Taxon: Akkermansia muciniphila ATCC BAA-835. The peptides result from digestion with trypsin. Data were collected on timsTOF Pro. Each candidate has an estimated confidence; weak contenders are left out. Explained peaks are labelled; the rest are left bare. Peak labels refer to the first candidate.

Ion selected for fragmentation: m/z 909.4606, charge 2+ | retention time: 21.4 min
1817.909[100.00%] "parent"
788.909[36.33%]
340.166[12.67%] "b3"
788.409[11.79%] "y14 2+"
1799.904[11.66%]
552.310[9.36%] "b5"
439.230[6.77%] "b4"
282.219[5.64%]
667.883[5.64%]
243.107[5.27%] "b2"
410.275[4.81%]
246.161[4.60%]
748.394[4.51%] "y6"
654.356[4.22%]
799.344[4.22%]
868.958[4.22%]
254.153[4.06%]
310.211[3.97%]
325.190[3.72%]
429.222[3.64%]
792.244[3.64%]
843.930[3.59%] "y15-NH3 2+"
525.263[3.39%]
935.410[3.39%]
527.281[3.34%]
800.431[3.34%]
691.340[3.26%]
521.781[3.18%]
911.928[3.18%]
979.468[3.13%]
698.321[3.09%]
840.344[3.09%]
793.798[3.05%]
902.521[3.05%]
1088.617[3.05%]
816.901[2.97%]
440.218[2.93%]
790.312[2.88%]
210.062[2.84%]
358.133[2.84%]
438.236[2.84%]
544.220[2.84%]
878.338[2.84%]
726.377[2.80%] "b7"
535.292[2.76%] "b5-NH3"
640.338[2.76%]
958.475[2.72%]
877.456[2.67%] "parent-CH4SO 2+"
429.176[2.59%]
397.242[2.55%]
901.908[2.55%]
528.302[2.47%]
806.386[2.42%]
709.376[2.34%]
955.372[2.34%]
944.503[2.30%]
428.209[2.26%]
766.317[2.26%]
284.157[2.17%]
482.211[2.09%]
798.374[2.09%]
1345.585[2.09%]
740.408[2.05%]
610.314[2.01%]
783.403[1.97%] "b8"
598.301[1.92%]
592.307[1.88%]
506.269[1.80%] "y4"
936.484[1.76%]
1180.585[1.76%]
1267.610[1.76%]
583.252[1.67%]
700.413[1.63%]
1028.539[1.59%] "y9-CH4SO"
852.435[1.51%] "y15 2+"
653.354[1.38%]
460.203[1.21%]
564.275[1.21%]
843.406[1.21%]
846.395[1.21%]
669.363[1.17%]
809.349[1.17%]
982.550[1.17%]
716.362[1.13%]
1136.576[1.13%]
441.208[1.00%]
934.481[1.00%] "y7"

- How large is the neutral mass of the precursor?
  Neutral mass: 1816.907 Da; formula: (m/z − 1.00728) × 2.

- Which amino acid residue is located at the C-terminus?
  It is arginine (R).

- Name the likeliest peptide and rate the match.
  NQPVLSSGTWEILM(+15.99)AR, 0.99

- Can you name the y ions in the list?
  y4, y6, y7, y14 and y15.

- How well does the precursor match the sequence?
  Expected m/z 909.4644; deviation -4.1 ppm.

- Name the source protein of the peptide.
  L-fuculokinase (fucK, B2UN37), residues 254 to 269.